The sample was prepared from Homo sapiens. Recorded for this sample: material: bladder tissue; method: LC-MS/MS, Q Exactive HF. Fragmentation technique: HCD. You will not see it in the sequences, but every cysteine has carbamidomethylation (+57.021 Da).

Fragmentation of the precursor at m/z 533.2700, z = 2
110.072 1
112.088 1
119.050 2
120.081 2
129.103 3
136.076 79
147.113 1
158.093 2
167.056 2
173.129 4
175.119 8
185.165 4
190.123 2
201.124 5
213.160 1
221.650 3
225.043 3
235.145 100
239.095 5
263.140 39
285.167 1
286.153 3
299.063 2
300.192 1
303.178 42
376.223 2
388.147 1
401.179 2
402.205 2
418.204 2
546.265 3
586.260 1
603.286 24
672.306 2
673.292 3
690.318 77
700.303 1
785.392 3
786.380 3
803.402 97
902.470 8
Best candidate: YVISGQDQR [very strong]
PTMs: none | Calculated mass: 1064.5251 Da | Precursor mass error: +0.4 ppm | Bonds covered: 8 of 8 | Taxon: Homo sapiens | Residues whose order the peaks leave open: none
What each peak is: Imm-R-NH3 at 112.088, Imm-Y at 136.076, y1-NH3+ at 158.093, int. IS-CO at 173.129, y1+ at 175.119, int. VI-CO at 185.165, int. IS at 201.124, int. VI at 213.160, a2+ at 235.145, b2+ at 263.140, y2-H2O+ at 285.167, y2-NH3+ at 286.153, int. VIS at 300.192, y2+ at 303.178, b3+ at 376.223, int. SGQD at 388.147, y3-NH3+ at 401.179, y7++ at 402.205, y3+ at 418.204, y4+ at 546.265, y5-NH3+ at 586.260, y5+ at 603.286, y6-H2O+ at 672.306, y6-NH3+ at 673.292, y6+ at 690.318, y7-H2O+ at 785.392, y7-NH3+ at 786.380, y7+ at 803.402, y8+ at 902.470